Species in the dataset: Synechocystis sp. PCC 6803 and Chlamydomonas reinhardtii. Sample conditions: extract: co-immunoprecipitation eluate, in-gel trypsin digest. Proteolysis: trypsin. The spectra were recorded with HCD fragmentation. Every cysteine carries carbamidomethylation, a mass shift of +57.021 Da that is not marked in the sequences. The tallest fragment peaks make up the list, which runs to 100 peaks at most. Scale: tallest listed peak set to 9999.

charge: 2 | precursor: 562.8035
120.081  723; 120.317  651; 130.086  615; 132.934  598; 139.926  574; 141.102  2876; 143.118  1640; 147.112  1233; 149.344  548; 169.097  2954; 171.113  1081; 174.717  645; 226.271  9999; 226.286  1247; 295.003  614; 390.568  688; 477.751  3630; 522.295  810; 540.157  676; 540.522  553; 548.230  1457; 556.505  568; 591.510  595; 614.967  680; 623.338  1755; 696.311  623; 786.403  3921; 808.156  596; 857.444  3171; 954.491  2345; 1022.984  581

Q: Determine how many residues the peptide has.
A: It has 10 residues.

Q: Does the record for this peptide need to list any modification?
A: No, there is none to report.

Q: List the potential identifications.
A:
1. AVPAYTDFIK, probability 0.99

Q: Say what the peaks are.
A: 147.112 -> y1, 522.295 -> y4, 623.338 -> y5, 786.403 -> y6, 857.444 -> y7, 954.491 -> y8, 477.751 -> y8^2, 171.113 -> b2, 130.086 -> y1-17, 143.118 -> a2, 141.102 -> internal PA-28, 169.097 -> internal PA, 548.230 -> internal PAYTD, 120.081 -> imm F

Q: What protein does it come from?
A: Ribosome biogenesis protein BOP1 homolog (CHLREDRAFT_111274, A8ID74, Chlamydomonas reinhardtii), residues 402 to 411 (other genes whose proteins hold it: 1).

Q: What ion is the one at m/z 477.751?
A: The m/z 477.751 peak is y8^2, meaning the last 8 residues (PAYTDFIK), charge 2+.

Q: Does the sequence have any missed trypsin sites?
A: None present.

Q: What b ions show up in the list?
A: b2.